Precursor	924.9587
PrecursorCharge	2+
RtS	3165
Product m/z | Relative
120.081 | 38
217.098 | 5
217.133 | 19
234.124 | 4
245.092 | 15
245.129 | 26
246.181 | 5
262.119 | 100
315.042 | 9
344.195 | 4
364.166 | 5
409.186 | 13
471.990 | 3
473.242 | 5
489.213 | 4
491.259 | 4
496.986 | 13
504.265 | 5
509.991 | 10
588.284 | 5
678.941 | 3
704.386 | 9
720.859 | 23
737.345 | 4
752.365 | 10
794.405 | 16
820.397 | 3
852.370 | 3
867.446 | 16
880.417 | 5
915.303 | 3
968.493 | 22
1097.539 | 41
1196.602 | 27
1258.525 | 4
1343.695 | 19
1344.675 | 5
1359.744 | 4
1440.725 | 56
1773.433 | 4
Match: FNFPFVETYTVEEVK, probability 0.99
Modifications: none | Formula: C89H125N17O26 | Calculated monoisotopic mass: 1847.8982 Da | Bond coverage: 9 of 14 | From protein: Ceramide kinase-like protein (CERKL, Q49MI3) | Observed mass: 1847.903 Da | Order not shown by the fragments: F1-N2, P4-F5, T10-V11, V14-K15
Ion assignments:
120.08: imm. F
217.13: internal FP-CO
234.12: a2
245.09: b2-NH3
245.13: internal FP
246.18: y2
262.12: b2
344.20: internal PFV
409.19: b3
473.24: internal PFVE
489.21: b4-NH3
504.27: y4
704.39: y6
720.86: y12^2+
737.35: internal PFVETY
794.41: y13^2+
867.45: y7
968.49: y8
1097.54: y9
1196.60: y10
1440.73: y12

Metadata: Sample species: Homo sapiens. For these spectra the fragmentation method was HCD.